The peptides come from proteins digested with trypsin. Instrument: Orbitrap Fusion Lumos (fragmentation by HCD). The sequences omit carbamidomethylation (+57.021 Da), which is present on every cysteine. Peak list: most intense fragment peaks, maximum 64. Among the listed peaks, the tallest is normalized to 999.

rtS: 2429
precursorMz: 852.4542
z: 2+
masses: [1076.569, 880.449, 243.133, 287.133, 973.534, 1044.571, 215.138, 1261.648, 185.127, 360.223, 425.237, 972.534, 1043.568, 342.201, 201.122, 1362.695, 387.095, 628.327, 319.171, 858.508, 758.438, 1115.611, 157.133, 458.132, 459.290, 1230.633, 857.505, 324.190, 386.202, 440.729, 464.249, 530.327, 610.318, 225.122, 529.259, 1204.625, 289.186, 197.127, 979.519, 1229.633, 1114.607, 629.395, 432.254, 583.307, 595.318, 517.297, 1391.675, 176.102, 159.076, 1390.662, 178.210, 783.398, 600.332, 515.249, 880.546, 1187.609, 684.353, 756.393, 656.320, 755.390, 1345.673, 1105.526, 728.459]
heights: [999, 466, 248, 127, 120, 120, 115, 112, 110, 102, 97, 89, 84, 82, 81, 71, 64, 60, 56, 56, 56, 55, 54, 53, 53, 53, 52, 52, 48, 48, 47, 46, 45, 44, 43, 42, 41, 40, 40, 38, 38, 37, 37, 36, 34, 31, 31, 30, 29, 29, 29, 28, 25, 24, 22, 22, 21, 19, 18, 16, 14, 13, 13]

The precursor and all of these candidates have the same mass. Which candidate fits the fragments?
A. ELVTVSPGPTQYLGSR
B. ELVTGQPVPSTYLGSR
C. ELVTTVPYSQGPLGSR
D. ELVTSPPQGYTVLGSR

ELVTGQPVPSTYLGSR, listed as B. How many b and y ions does each candidate match? 7 for A, 14 for B, 6 for C and 6 for D.

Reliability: very strong
Annotated peaks: 1076.569 y10, 880.449 y8, 243.133 b2, 287.133 int(TGQ), 215.138 a2, 1261.648 y12, 425.237 b4-H2O, 342.201 b3, 201.122 int(VT), 1362.695 y13, 628.327 b6, 319.171 y3, 324.190 b3-H2O, 386.202 int(VTGQ), 440.729 y8 2+, 610.318 b6-H2O, 225.122 b2-H2O, 1204.625 y11, 197.127 int(PV), 979.519 y9, 432.254 y4, 595.318 y5, 159.076 int(TG), 783.398 y7, 600.332 a6, 1187.609 y11-NH3, 1345.673 y13-NH3